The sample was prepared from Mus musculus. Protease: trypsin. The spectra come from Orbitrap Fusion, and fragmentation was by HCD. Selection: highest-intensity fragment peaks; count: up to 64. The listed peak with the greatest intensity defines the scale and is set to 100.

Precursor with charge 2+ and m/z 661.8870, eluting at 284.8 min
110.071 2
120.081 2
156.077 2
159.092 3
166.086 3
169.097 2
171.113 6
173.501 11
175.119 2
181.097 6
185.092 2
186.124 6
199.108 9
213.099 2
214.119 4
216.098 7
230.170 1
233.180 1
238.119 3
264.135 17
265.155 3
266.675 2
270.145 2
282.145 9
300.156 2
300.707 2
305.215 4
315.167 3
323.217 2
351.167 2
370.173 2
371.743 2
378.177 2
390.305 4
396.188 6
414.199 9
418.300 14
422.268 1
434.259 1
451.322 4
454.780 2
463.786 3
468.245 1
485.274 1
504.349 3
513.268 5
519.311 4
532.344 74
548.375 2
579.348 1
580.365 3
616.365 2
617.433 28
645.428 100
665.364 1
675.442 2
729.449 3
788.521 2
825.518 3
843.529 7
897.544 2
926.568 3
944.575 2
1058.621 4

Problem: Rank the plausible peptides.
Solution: {"(tmtpro)-LNIPTTNVF": "99%"}

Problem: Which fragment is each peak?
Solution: 166.086 (y1+), 265.155 (y2+), 418.300 (b1+), 532.344 (b2+), 645.428 (b3+), 843.529 (b5+), 944.575 (b6+), 1058.621 (b7+), 825.518 (b5-H2O+), 926.568 (b6-H2O+), 390.305 (a1+), 504.349 (a2+), 617.433 (a3+), 171.113 (PT-CO internal), 181.097 (PT-H2O internal), 186.124 (NV-CO internal), 199.108 (PT internal), 214.119 (NV internal), 216.098 (TN internal), 282.145 (PTT-H2O internal), 300.156 (PTT internal), 315.167 (TNV internal), 414.199 (PTTN internal), 513.268 (PTTNV internal), 120.081 (immonium F), 305.215 (whole tag)

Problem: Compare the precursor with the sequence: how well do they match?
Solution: Compared with the calculated m/z (661.8856), the error amounts to +2.1 ppm.

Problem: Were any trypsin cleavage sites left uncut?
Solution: Zero missed sites.

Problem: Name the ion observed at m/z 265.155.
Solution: m/z: 265.155 | Ion: y2+ | Description: the last 2 residues (VF), charge 1+